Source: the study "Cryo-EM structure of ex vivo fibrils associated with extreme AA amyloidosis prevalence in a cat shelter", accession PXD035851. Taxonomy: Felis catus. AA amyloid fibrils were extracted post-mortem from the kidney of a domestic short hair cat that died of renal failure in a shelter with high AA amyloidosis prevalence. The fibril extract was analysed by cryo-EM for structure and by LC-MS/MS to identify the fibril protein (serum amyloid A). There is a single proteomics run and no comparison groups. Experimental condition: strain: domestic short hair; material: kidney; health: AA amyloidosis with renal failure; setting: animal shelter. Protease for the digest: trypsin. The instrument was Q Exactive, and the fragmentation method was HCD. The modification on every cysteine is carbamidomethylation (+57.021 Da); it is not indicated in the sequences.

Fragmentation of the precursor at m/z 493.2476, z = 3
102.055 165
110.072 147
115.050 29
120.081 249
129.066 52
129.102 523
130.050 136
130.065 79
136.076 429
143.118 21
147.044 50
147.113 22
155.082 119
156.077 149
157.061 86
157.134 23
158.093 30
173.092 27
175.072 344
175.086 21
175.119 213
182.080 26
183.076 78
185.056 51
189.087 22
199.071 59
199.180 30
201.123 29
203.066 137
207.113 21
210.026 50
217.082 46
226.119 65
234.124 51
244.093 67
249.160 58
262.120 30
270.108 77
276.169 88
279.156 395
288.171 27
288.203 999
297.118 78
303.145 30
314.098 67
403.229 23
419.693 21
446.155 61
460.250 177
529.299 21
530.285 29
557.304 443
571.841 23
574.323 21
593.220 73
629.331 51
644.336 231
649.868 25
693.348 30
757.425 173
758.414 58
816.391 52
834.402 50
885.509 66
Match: DSENFKLSPGDIR
Estimated probability: 99%
PTMs: none; Chemical formula: C63H100N18O23; Monoisotopic mass: 1476.7209 Da; Error: +0.1 ppm; Intensity explained: 65%; Bonds covered: 10 of 12; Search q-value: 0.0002; Source protein: Matrilysin (MMP7, P55032); Location: 235-247; Species: Felis catus; Observed mass: 1476.721 Da; Residues the ladder does not order: D1-S2, E3-N4
Ion assignments: imm. E 102.055 | imm. F 120.081 | int. PG 155.082 | y(1)-NH3+ 158.093 | a(2)+ 175.072 | y(1)+ 175.119 | b(2)-H2O+ 185.056 | int. SE-CO 189.087 | int. SE-H2O 199.071 | int. LS 201.123 | b(2)+ 203.066 | int. SE 217.082 | int. NF-CO 234.124 | int. EN 244.093 | int. NF 262.120 | int. PGD 270.108 | int. FK 276.169 | y(5)++ 279.156 | y(2)+ 288.203 | b(3)-H2O+ 314.098 | y(3)+ 403.229 | b(4)+ 446.155 | y(4)+ 460.250 | y(5)+ 557.304 | b(5)+ 593.220 | y(11)-H2O++ 629.331 | y(6)+ 644.336 | y(7)+ 757.425 | b(7)-H2O+ 816.391 | b(7)+ 834.402 | y(8)+ 885.509